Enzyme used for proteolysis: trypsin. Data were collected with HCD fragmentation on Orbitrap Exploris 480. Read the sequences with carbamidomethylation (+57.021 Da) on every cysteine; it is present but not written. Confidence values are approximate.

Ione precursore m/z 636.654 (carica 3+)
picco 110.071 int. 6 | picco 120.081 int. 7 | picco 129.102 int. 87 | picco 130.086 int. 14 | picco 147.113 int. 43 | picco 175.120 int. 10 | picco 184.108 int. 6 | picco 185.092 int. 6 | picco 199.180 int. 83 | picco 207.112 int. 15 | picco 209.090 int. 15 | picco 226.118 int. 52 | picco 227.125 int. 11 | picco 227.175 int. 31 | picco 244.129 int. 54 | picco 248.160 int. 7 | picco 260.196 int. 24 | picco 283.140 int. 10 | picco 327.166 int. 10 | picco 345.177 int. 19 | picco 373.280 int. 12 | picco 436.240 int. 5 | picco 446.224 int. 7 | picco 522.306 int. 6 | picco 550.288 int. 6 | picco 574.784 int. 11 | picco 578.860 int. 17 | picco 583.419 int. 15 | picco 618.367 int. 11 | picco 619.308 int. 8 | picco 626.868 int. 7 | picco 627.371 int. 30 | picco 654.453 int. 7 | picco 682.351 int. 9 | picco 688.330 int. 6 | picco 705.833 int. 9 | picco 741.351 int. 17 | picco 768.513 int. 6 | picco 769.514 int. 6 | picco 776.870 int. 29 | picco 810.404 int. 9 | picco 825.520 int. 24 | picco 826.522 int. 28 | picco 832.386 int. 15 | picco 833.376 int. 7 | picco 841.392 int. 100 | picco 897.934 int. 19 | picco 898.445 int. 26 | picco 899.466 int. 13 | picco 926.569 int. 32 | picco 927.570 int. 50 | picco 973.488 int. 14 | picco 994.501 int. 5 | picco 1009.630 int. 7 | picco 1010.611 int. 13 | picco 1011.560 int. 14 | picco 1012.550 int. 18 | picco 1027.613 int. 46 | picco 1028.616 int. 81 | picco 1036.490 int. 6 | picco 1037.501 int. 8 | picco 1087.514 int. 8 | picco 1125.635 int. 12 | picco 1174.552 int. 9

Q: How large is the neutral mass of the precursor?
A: 1906.940 Da, obtained as 3 × (m/z − 1.00728).

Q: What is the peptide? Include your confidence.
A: IIEAAFDNRDNVNTSTK - firm

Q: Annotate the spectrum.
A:
147.113  y1
248.160  y2
436.240  y4
550.288  y5
574.784  y10^2
705.833  y12^2
741.351  y13^2
776.870  y14^2
841.392  y15^2
897.934  y16^2
227.175  b2
129.102  y1-H2O
130.086  y1-NH3
832.386  y15-H2O^2
199.180  a2
120.081  imm F
Probable second peptide in the scan: DKTTGNAPILLK (2+, m/z 635.87): b2 244.129, y2 260.196, b3 345.177, y3 373.280, b4 446.224, y5 583.419, y6 654.453, b7 688.330, y8 825.520, y9 926.569, y10 1027.613